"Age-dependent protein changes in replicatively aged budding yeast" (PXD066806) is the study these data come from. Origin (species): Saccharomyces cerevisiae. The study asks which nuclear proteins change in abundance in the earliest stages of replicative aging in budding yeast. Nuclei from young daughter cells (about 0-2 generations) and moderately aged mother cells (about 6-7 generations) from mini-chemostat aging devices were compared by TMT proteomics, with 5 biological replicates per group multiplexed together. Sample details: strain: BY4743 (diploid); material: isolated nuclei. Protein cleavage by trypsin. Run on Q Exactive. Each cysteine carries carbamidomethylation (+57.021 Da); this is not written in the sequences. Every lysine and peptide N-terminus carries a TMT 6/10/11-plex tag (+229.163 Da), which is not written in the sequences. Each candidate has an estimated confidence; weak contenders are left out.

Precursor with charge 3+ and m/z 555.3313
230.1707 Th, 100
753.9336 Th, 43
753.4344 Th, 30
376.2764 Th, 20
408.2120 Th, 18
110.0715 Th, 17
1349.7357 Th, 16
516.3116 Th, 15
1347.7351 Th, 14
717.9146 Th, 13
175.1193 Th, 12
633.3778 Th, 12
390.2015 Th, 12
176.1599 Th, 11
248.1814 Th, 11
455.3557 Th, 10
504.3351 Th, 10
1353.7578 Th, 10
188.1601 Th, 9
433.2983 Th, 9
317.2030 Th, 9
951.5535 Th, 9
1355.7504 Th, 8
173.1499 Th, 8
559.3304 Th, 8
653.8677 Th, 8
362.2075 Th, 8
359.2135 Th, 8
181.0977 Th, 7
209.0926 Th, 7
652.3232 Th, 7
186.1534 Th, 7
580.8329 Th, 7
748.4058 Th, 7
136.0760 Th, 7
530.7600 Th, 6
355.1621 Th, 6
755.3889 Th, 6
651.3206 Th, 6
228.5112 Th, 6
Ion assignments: [(230.1707, "tag ion"), (376.2764, "y1"), (516.3116, "b5^2+"), (633.3778, "y4"), (504.3351, "y3"), (433.2983, "y2"), (317.2030, "b1"), (559.3304, "b3"), (580.8329, "b6^2+"), (748.4058, "y5")]
Top candidate: SLEKDEAGK
Est. probability: 99%
Molecular formula: C64[13C]12H129N14[15N]3O23 | Monoisotopic mass: 1662.9761 Da | Mass error: -2.4 ppm | Cleavages seen: 7 of 8 | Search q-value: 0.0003 | From protein: Glutamine--tRNA ligase (GLN4, P13188) | Taxon: Saccharomyces cerevisiae | Stretches of unproven order: L2-E3